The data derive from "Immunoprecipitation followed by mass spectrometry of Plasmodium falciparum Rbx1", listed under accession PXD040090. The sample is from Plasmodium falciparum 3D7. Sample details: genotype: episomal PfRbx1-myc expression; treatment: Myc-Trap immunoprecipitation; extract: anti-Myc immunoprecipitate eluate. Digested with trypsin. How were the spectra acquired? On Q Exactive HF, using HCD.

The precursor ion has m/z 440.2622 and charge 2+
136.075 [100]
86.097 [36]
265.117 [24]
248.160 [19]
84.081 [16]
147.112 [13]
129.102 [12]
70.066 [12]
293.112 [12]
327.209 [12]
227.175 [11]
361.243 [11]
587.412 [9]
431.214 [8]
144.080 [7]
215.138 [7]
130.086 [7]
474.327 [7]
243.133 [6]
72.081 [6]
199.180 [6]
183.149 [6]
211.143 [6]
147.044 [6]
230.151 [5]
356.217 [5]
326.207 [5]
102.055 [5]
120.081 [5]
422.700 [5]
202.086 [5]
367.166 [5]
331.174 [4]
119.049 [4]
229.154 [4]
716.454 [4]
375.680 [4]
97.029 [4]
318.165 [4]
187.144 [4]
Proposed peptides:
* YEILLTK (secure)
Modified residues: none
Theoretical neutral mass: 878.5113 Da
Precursor mass error: -1.7 ppm
Bond coverage: 6 of 6
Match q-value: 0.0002
Residues whose order the peaks leave open: none
Peaks accounted for: imm(K-NH3) at 84.081, imm(L/I) at 86.097, imm(E) at 102.055, y1-H2O at 129.102, y1-NH3 at 130.086, imm(Y) at 136.075, y1 at 147.112, internal LT-CO at 187.144, internal IL-CO at 199.180, internal LT at 215.138, internal IL at 227.175, y4-NH3 2+ at 229.154, y2-H2O at 230.151, internal EI at 243.133, y2 at 248.160, a2 at 265.117, b2 at 293.112, internal EIL at 356.217, y3 at 361.243, y4 at 474.327, y5 at 587.412, y6 at 716.454